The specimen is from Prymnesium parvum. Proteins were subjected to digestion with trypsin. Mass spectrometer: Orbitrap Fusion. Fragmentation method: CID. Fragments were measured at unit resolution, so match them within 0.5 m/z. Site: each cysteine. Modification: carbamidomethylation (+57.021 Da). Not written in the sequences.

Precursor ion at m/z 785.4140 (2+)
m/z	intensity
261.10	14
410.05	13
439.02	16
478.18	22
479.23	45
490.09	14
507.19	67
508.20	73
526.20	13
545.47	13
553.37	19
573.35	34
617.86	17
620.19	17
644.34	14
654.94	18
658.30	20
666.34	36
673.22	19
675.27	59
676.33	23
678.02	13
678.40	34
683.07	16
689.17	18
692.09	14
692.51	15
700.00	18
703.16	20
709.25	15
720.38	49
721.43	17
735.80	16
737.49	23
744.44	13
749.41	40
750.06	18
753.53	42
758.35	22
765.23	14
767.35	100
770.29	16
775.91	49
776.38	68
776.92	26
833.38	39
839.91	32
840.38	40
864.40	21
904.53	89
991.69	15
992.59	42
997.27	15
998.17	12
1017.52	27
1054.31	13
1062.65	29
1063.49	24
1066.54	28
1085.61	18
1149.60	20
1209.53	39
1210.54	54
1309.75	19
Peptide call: VPAGEVLALM[+15.9949]GPSGAGK
Estimated confidence: strong, 90%
Mass error: -6.2 ppm
Matched intensity: 23%
Protein: ABC transporter domain-containing protein (AB1Y20_013293, A0AB34IN09)
Organism: Prymnesium parvum
Precursor neutral mass: 1568.813 Da
Order not shown by the fragments: P2-V6, G11-K17
Interpreted peaks: y7 at 573.35 | y8 +M[+15.9949] at 720.38 | y9 +L at 833.38 | y10 +A at 904.53 | y11 +L at 1017.52 | y16^2+ at 735.80 | b6 at 553.37 | b7 +L at 666.34 | b8 +A at 737.49 | parent-18^2+ at 776.38 | y8 isotope at 721.43